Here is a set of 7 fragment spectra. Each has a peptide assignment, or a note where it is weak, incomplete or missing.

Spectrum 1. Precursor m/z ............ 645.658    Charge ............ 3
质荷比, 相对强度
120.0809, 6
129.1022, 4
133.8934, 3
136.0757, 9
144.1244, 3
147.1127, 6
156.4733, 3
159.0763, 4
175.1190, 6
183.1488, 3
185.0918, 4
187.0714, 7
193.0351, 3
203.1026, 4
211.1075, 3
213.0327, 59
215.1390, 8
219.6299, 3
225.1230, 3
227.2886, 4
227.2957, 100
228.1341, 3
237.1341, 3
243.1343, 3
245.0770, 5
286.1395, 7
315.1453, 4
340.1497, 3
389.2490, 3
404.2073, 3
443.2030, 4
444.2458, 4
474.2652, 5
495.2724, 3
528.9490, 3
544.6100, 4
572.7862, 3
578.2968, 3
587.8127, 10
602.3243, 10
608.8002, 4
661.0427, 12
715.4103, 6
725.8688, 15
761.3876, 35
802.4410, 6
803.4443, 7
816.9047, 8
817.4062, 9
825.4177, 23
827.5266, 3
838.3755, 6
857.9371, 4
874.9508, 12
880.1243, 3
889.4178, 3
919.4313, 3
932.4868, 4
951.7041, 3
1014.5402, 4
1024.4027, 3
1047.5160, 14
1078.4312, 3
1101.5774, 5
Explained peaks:
159.08,a2
175.12,y1
187.07,b2
286.14,b3
495.27,y8 2+
587.81,y10 2+
725.87,y12 2+
761.39,y13 2+
816.90,y14-NH3 2+
817.41,y14-NH3 2+ 13C
825.42,y14 2+
874.95,y15 2+
Proposed sequence: GEVQAM[Dioxidation]LGQSTEELRVR
P(correct): 40%

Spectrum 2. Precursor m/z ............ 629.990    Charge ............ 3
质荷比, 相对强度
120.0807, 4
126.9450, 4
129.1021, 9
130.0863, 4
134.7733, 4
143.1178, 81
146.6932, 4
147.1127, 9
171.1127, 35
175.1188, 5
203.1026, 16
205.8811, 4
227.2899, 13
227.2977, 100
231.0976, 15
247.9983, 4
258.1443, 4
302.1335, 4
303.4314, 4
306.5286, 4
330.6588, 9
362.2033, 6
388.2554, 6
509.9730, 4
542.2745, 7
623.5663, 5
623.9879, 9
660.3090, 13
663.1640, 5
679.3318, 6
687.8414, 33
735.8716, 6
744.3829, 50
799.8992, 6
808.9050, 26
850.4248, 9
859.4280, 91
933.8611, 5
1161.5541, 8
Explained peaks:
129.10,y1-H2O
130.09,y1-NH3
143.12,a2
147.11,y1
171.11,b2
203.10,internal-TE-CO
231.10,internal-TE
258.14,y2-NH3
330.66,y5-H2O 2+
362.20,y3
623.99,precursor-H2O 3+
660.31,y5-H2O
679.33,y12-NH3 2+
687.84,y12 2+
735.87,y13-NH3 2+
744.38,y13 2+
799.90,y14-H2O 2+
808.91,y14 2+
850.42,y15-H2O 2+
859.43,y15 2+
1161.55,y10
Proposed sequence: AVTELGRPVAESW[Oxidation]NSQK
P(correct): 25%
Runners-up: AVTELGRP[Oxidation]VAESWNSQK - 15%
The site of the modification is ambiguous.

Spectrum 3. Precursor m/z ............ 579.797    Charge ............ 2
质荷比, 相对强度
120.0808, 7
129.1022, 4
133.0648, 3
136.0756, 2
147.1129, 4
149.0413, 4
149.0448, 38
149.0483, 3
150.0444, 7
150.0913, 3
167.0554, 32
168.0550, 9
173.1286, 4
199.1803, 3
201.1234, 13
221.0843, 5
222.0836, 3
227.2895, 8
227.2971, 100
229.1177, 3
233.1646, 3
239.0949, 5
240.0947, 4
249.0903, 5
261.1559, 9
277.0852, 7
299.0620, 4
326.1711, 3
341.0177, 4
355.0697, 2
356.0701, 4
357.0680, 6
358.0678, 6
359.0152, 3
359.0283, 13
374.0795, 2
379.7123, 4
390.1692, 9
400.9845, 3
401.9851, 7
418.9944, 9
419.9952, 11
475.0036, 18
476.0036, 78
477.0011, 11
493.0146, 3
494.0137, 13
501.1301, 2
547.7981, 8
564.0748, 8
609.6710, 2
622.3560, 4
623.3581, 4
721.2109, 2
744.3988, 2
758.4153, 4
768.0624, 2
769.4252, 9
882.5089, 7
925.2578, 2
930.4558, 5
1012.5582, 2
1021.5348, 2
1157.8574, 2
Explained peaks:
120.08,imm. F
129.10,y1-H2O
147.11,y1
249.09,a2
261.16,y2
277.09,b2
326.17,b3-CH4SO
390.17,b3
547.80,precursor-CH4SO 2+
622.36,y5
769.43,y6
882.51,y7
Proposed sequence: M[Oxidation]EIFTLFNK
P(correct): 70%

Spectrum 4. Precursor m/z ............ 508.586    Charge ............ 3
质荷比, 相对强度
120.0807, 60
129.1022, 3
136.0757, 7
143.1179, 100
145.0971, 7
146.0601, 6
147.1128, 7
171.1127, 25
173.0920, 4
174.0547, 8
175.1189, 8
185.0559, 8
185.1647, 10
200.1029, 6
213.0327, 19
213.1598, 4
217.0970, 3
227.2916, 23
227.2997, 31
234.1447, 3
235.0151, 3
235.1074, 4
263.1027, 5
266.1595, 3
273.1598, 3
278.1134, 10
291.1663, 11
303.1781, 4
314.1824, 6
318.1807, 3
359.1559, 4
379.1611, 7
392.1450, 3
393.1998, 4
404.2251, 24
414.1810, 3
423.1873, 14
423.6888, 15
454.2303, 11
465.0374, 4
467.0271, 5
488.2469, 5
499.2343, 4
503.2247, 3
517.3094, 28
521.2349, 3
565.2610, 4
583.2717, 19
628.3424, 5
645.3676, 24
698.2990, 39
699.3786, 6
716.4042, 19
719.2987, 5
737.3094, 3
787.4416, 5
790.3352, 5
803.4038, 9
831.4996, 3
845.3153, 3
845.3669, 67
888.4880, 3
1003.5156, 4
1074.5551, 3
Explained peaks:
175.12,y1
278.11,b2
303.18,y2
314.18,y5-H2O 2+
359.16,internal-TAAD
379.16,b3
404.23,y3
503.22,b5-H2O
517.31,y4
521.23,b5
628.34,y5-NH3
645.37,y5
699.38,y6-NH3
716.40,y6
719.30,b7-H2O
737.31,b7
787.44,y7
790.34,b8-H2O
888.49,y8
1003.52,y9
1074.56,y10
Proposed sequence: SW[Trp->Kynurenin]TAADTAAQITQR
P(correct): 90%
Formula: C63H102N20O24

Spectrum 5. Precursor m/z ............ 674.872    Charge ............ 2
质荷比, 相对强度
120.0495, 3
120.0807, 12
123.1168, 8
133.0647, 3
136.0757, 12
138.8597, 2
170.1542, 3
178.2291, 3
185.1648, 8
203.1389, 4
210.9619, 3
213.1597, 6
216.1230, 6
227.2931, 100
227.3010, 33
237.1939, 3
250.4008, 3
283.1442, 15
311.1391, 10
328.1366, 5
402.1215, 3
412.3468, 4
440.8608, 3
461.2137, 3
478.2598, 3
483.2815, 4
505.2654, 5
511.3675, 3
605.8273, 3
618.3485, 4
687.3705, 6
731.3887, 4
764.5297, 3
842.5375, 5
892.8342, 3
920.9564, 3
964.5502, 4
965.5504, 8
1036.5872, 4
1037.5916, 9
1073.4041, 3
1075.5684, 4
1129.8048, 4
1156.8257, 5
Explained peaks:
136.08,imm. Y
185.16,a2
203.14,y2
213.16,b2
505.27,b4
618.35,b5
687.37,b6-H2O
731.39,y7
1075.57,b9
Proposed sequence: LVYEISLQEALA
P(correct): 85%
Formula: C62H101N13O20

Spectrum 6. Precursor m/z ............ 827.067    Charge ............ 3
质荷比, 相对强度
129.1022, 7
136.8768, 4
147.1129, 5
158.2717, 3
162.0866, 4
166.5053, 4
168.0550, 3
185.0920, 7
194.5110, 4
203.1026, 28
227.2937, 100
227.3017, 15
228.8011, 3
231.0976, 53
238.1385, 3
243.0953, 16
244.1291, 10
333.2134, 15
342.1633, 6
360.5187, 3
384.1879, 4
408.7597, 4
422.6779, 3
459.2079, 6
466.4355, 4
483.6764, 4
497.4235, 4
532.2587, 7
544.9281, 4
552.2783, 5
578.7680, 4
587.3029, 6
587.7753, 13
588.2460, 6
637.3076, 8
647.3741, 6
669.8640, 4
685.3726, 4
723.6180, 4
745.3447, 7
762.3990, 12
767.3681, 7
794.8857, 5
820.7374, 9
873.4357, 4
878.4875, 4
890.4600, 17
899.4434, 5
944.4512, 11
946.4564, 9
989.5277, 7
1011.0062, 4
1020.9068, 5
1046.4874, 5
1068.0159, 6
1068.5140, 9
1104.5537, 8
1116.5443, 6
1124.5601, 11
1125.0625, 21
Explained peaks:
129.10,y1-H2O
147.11,y1
185.09,internal-PS
203.10,a2
231.10,b2
244.13,internal-DK
333.21,y3
459.21,b4
578.77,b10-H2O 2+
587.30,b5
587.78,b10 2+
588.25,internal-PSQM[Oxidation]Q
637.31,b11 2+
647.37,y6
745.34,b13 2+
762.40,y7
794.89,b14 2+
820.74,precursor-H2O 3+
873.44,y8-NH3
890.46,y8
899.44,b8
946.46,y17 2+
989.53,y9
1046.49,b9
1068.02,y19 2+
1068.51,y19 2+ 13C
1104.55,y10
1124.56,y20 2+
1125.06,y20 2+ 13C
Proposed sequence: TEIDKPSQM[Oxidation]QVTDVQDNSISVK as its M+1 isotope
P(correct): 90%
Formula: C102H172N28O41S

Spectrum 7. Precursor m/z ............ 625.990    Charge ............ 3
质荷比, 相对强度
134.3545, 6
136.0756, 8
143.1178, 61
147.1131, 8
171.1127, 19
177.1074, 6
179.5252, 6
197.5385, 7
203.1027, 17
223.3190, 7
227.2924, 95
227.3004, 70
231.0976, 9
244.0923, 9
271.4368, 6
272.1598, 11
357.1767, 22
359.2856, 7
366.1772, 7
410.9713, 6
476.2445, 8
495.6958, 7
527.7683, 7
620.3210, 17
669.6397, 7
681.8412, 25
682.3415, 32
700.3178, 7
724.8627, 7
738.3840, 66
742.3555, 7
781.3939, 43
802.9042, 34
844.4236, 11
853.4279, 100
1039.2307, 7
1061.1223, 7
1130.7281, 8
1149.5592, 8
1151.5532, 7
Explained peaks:
143.12,a2
147.11,y1
171.11,b2
203.10,internal-TE-CO
231.10,internal-TE
272.16,b3
476.24,y4
681.84,y12 2+
682.34,y12 2+ 13C
738.38,y13 2+
802.90,y14 2+
844.42,y15-H2O 2+
853.43,y15 2+
1149.56,y10
Proposed sequence: AVTELGRPVAESW[Trp->Kynurenin]NSQK
P(correct): 35%

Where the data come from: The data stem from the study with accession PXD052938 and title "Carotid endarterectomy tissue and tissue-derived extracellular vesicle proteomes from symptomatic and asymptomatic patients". Species sampled: Homo sapiens. Carotid endarterectomy specimens from symptomatic and asymptomatic patients were dissected into the maximally diseased plaque zone and adjacent marginal zones. Extracellular vesicles were isolated from each region and profiled by label-free proteomics alongside a subset of intact tissues. The aim is to see how the plaque vesicle proteome differs by symptom status and tissue region. Tissue was pulverised and extracted in RIPA buffer. EVs were isolated by collagenase digestion, size exclusion chromatography and density gradient ultracentrifugation. Digestion used the PreOmics iST kit (Lys-C/trypsin). Label-free LC-MS/MS was run on an Orbitrap Exploris 480. Protein cleavage by trypsin. Instrument and fragmentation method: Orbitrap Exploris 480, HCD.